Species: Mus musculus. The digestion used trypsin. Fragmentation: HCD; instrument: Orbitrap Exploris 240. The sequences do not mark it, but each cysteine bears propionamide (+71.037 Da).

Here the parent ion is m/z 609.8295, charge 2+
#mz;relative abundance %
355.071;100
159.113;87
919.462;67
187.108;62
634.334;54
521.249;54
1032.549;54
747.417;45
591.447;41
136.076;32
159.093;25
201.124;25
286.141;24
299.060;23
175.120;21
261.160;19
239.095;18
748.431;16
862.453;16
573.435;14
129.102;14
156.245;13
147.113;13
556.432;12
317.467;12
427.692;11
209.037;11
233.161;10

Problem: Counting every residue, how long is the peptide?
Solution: Number of residues: 12.

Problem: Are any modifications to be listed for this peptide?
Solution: Modifications to report: none.

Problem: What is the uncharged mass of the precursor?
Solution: 1217.644 Da, which is the difference m/z − 1.00728 multiplied by 2.

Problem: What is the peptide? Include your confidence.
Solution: SVLGDILGSAMR
Reliability: 99%

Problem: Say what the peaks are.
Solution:
ion	m/z
a_2	159.113
y_1	175.120
b_2	187.108
LGD internal	286.141
y_5	521.249
y_6	634.334
y_7	747.417
y_9	919.462
y_10	1032.549

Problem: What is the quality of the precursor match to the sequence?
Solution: The deviation from the calculated m/z of 609.8292 is +0.5 ppm.

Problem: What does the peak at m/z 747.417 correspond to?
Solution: That's y_7 at m/z 747.417, in other words the last 7 residues (ILGSAMR), charge 1+.

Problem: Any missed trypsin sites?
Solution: The peptide contains none.